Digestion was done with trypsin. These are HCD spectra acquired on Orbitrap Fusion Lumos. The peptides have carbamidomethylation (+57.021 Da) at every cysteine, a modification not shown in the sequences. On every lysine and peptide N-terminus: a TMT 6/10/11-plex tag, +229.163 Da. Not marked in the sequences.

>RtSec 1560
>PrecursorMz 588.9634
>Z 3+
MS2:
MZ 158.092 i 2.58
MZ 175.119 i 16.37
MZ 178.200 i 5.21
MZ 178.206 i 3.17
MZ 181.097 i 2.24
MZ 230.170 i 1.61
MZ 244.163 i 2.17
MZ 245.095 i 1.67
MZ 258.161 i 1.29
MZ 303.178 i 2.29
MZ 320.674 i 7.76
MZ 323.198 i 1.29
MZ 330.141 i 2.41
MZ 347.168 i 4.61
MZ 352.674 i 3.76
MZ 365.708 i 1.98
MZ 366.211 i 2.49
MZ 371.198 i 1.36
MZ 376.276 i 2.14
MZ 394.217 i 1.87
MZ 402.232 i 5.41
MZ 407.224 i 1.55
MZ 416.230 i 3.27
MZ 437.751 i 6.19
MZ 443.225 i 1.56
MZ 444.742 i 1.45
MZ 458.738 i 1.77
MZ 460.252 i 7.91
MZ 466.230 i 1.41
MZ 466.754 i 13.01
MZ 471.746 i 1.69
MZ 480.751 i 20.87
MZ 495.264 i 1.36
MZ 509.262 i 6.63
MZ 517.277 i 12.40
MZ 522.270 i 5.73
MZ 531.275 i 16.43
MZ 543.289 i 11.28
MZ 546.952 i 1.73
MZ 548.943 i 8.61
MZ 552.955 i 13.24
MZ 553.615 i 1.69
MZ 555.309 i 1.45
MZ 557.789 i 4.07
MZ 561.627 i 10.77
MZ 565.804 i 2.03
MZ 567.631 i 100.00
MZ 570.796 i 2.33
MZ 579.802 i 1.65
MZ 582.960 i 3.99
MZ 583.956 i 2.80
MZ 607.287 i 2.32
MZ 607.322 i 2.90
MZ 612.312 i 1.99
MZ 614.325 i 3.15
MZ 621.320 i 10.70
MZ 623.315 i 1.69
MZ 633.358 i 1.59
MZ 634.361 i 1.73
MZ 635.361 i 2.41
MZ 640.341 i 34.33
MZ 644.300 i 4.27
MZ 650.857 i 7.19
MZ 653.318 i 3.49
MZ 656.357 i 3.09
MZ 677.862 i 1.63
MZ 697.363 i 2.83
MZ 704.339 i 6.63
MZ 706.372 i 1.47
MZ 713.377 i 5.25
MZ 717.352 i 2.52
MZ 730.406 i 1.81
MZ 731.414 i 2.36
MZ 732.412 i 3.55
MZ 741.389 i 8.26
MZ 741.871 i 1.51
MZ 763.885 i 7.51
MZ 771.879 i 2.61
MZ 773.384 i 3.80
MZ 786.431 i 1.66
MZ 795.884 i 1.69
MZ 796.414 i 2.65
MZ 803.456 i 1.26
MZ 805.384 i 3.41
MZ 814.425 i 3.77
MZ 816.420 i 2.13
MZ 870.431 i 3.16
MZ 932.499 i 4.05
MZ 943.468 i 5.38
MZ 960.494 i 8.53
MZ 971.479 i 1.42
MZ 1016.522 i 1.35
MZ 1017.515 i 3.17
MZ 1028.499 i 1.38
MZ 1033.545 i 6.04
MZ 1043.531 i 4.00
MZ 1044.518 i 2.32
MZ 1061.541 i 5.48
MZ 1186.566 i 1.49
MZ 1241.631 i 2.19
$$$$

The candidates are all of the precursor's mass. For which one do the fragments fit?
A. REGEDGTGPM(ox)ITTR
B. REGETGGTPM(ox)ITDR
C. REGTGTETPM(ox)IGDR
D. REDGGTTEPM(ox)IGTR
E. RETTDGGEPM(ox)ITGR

Answer: C
Matched b and y fragment ions: 4 for A, 7 for B, 18 for C, 3 for D and 3 for E.

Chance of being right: 99%
Fragment assignments: 158.09 (y1-NH3), 175.12 (y1), 230.17 (whole tag), 258.16 (b2 2+), 320.67 (y6-CH4SO 2+), 330.14 (y3-NH3), 347.17 (y3), 352.67 (y6 2+), 365.71 (b5 2+), 407.22 (b6-H2O 2+), 416.23 (b6 2+), 443.23 (y4-NH3), 460.25 (y4), 471.75 (b7-H2O 2+), 480.75 (b7 2+), 522.27 (b8-H2O 2+), 531.28 (b8 2+), 543.29 (y5-CH4SO), 555.31 (b3-NH3), 567.63 (parent-CH4SO 3+), 570.80 (b9-H2O 2+), 579.80 (b9 2+), 582.96 (parent-H2O 3+), 607.29 (y5), 640.34 (y6-CH4SO), 653.32 (b10 2+), 656.36 (b4-NH3), 704.34 (y6), 713.38 (b5-NH3), 730.41 (b5), 741.39 (y7-CH4SO), 795.88 (b13 2+), 805.38 (y7), 814.43 (b6-NH3), 870.43 (y8-CH4SO), 932.50 (a7), 943.47 (b7-NH3), 960.49 (b7), 971.48 (y9-CH4SO), 1028.50 (y10-CH4SO), 1033.55 (a8), 1043.53 (b8-H2O), 1044.52 (b8-NH3), 1061.54 (b8), 1186.57 (y12-CH4SO), 1241.63 (b10-CH4SO)